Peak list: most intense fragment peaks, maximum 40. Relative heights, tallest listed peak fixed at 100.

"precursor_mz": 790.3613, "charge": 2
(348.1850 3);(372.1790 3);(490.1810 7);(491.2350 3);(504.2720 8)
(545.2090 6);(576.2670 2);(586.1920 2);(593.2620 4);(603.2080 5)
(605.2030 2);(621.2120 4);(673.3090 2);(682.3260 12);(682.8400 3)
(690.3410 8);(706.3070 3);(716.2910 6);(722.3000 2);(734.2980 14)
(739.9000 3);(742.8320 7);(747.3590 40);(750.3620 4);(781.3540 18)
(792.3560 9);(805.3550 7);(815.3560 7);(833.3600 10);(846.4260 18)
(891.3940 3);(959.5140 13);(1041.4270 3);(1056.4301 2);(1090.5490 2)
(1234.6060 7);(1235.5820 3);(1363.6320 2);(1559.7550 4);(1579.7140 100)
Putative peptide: SEEGSMLVGGEGVNSK [0.99]
Mods: none
Molecular formula: C63H106N18O27S
Theoretical neutral mass: 1578.7196 Da
Precursor error: -7.3 ppm
Source protein: FAD-binding domain-containing protein (PDIGIT_LOCUS9625, A0A9W4UK65)
Position in protein: 157-172
Precursor neutral mass: 1578.708 Da
Order not fixed by the main ion series: S1-E2, G4-S5, G10-E11, G12-V13, N14-K16
Explained peaks:
(348.1850 3) y3;(372.1790 3) ?;(490.1810 7) b5;(491.2350 3) ?;(504.2720 8) y5
(545.2090 6) ?;(576.2670 2) ?;(586.1920 2) ?;(593.2620 4) ?;(603.2080 5) b6-H2O
(605.2030 2) ?;(621.2120 4) b6;(673.3090 2) y7-NH3;(682.3260 12) y14^2;(682.8400 3) ?
(690.3410 8) y7;(706.3070 3) a7;(716.2910 6) b7-H2O;(722.3000 2) ?;(734.2980 14) b7
(739.9000 3) ?;(742.8320 7) ?;(747.3590 40) y8;(750.3620 4) ?;(781.3540 18) precursor-H2O^2
(792.3560 9) ?;(805.3550 7) ?;(815.3560 7) b8-H2O;(833.3600 10) b8;(846.4260 18) y9
(891.3940 3) ?;(959.5140 13) y10;(1041.4270 3) ?;(1056.4301 2) ?;(1090.5490 2) y11
(1234.6060 7) y13;(1235.5820 3) ?;(1363.6320 2) y14;(1559.7550 4) ?;(1579.7140 100) precursor

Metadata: Sample organism: Periconia digitata. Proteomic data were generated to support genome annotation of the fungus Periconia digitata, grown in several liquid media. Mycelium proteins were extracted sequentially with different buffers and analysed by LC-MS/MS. Conditions of this sample: strain: Y3 (CNCM I-4278); material: mycelium. Digestion enzyme: trypsin. Acquired on timsTOF Pro.